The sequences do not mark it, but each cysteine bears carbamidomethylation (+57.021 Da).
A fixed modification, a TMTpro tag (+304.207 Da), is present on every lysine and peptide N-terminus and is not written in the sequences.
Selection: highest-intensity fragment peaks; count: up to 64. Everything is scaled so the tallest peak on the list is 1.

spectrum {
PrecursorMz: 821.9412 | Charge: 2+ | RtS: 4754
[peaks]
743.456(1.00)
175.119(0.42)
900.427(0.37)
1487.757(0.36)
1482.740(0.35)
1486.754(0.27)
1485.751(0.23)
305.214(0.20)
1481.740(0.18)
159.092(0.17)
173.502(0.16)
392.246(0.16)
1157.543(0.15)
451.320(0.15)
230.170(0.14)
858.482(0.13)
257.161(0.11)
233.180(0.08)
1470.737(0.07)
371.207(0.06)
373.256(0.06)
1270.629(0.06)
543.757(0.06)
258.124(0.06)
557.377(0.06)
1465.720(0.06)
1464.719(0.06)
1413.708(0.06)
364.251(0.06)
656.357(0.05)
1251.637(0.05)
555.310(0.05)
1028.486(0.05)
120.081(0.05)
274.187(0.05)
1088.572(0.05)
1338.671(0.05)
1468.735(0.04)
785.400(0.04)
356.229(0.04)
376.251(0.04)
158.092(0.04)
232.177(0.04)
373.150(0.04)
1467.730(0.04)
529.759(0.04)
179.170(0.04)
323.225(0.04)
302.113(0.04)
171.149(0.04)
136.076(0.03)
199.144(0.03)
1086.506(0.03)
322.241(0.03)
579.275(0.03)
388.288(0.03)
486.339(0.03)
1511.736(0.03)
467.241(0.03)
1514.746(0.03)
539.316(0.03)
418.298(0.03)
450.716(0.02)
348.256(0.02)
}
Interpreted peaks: imm. Y (136.08), y1-NH3 (158.09), imm. W (159.09), internal-VV-CO (171.15), y1 (175.12), internal-VV (199.14), y2-NH3 (257.16), internal-WA (258.12), y2 (274.19), internal-DW (302.11), tag ion (305.21), y3-NH3 (356.23), a1 (364.25), internal-WAI (371.21), internal-DWA (373.15), y3 (373.26), b1 (392.25), y4 (486.34), b2 (555.31), y5 (557.38), b3 (656.36), y6 (743.46), b4 (785.40), y7 (858.48), b5 (900.43), b6 (1086.51), y9 (1088.57), b7 (1157.54), y10 (1251.64), b8 (1270.63)
First choice: SYTEDWAIVVR
Match confidence: high, 99%
Modifications: only the fixed ones | Elemental formula: C69[13C]7H116N16[15N]2O22 | Calculated mass: 1641.8687 Da | Precursor error: -0.5 ppm | Matched intensity: 56% | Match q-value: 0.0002 | Precursor neutral mass: 1641.868 Da

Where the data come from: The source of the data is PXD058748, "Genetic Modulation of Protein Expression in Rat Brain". Material from Rattus norvegicus was analysed. Experimental condition: material: whole brain. Digestion enzyme: trypsin. Which instrument and fragmentation? Orbitrap Fusion and HCD.